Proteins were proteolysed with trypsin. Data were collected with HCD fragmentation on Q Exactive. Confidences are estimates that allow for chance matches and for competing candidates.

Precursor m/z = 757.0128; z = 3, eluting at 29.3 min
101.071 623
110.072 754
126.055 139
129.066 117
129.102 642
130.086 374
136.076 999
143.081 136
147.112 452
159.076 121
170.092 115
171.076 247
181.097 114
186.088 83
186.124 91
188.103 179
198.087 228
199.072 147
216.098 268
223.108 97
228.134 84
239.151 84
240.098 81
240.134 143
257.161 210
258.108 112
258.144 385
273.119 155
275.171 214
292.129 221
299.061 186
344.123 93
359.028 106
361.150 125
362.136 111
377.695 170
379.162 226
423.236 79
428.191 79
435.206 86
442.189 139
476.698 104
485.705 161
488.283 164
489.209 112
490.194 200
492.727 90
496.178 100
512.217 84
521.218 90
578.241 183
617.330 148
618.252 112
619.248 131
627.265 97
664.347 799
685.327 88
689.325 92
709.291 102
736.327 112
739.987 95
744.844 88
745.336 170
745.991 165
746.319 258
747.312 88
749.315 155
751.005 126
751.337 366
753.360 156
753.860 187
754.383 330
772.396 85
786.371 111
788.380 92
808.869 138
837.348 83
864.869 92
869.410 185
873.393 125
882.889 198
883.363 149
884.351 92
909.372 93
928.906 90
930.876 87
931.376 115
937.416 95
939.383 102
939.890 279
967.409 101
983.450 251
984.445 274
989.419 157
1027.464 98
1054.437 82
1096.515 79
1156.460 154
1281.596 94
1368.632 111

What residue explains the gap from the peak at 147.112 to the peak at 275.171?
The distance between the peaks is 128.059, which fits the residue mass of glutamine (Q), 128.059.

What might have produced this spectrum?
QSYQEQHSANINDHENVQK
Conf.: 0.99
Other candidates: none in contention

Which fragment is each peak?
101.071 a1; 110.072 imm H; 129.102 y1-H2O; 130.086 y1-NH3; 136.076 imm Y; 147.112 y1; 159.076 int SA; 186.088 int AN; 188.103 a2; 198.087 b2-H2O; 199.072 b2-NH3; 216.098 b2; 228.134 int NI; 240.098 int QE-H2O; 257.161 y2-H2O; 258.108 int QE; 258.144 y2-NH3; 273.119 int SAN; 275.171 y2; 292.129 int YQ; 361.150 b3-H2O; 362.136 b3-NH3; 377.695 y6++; 379.162 b3; 435.206 y7++; 442.189 b7-H2O++; 485.705 b8-H2O++; 488.283 y4; 489.209 b4-H2O; 490.194 b4-NH3; 496.178 int NDHE; 521.218 b9-H2O++; 578.241 b10-H2O++; 617.330 y5; 618.252 b5-H2O; 744.844 y13-NH3++; 746.319 b6-H2O; 749.315 b13-H2O++; 751.005 parent-H2O+++; 751.337 parent-NH3+++; 753.360 y13++; 753.860 y13++ isotope; 754.383 y6; 808.869 y14-NH3++; 869.410 y7; 873.393 y15-NH3++; 883.363 b7-H2O; 884.351 b7-NH3; 937.416 y16-NH3++; 939.383 b16-H2O++; 939.890 b16-NH3++; 983.450 y8; 984.445 y8 isotope; 989.419 b17-NH3++; 1027.464 y17++; 1156.460 b10-NH3; 1281.596 y11; 1368.632 y12

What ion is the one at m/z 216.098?
The m/z 216.098 peak is b2, meaning the first 2 residues (QS), charge 1+.

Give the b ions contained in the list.
b2 and b3.